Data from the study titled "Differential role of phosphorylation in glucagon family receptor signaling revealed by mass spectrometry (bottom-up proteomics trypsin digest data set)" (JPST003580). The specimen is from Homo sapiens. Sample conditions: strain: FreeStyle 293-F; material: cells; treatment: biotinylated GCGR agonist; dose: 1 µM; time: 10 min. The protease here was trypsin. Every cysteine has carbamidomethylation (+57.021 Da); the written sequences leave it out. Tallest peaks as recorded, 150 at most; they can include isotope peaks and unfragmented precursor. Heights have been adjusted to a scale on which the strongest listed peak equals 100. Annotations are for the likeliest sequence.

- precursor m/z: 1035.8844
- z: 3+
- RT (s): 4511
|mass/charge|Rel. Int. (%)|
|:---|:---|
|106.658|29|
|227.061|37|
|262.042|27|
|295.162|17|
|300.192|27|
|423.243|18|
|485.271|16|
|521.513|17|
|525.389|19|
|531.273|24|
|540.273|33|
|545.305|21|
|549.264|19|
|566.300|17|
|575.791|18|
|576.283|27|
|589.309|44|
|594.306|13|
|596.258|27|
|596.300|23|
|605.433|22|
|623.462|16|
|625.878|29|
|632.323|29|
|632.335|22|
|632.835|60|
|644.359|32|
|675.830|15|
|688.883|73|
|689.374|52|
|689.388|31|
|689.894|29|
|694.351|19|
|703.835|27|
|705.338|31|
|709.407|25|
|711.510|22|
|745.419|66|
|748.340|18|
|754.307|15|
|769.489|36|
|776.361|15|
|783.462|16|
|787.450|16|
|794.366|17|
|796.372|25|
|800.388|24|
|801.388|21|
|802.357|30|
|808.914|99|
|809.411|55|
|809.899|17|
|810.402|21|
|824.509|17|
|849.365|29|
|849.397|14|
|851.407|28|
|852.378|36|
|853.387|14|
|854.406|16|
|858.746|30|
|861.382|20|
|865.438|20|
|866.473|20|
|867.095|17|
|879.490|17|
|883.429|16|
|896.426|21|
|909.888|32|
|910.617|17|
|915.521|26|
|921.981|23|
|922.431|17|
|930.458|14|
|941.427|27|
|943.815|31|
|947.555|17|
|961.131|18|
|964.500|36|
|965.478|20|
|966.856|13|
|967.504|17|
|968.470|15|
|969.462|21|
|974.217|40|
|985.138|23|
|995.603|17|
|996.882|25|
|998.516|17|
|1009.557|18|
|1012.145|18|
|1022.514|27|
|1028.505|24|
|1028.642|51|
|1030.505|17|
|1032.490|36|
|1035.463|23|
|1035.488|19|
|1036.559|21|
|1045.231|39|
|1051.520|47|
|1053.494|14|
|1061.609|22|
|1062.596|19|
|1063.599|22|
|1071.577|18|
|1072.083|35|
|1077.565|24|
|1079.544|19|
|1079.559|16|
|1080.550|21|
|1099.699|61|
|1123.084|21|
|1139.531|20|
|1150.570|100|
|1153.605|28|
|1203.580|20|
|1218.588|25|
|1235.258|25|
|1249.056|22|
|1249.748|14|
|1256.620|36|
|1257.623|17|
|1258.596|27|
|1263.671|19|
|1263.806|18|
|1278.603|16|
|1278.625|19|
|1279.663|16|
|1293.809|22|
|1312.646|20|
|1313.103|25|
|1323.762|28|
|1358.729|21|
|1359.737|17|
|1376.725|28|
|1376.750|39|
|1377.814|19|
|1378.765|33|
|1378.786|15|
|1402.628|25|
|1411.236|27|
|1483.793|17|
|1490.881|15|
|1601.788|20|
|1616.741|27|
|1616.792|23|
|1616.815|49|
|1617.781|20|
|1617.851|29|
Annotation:
ion	m/z
y4	589.309
y4^2+	295.162
y6	851.407
y7	964.500
y10	1278.625
y13	1616.815
y13^2+	808.914
y14^2+	865.438
y15^2+	921.981
b3	300.192
b5	594.306
b7	794.366
b10	1079.544
b11	1150.570
b12	1263.671
b13	1376.750
y13-NH3^2+	800.388
y18-H2O^2+	1061.609
b5-H2O	576.283
b7-H2O	776.361
b13-H2O	1358.729
a5	566.300
int PQLEQ	596.300
y13^2+ M+1	809.411
b10 M+1	1080.550
b13-H2O M+1	1359.737
Candidate: VISMYAETAIALLLPQLEQGLFDDLWR (90%)
Chemical formula: C144H225N33O41S | Calculated monoisotopic mass: 3104.6256 Da | Error: +1.8 ppm | Matched intensity: 21% | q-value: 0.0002 | Protein match: Stalled ribosome sensor GCN1 (GCN1, Q92616)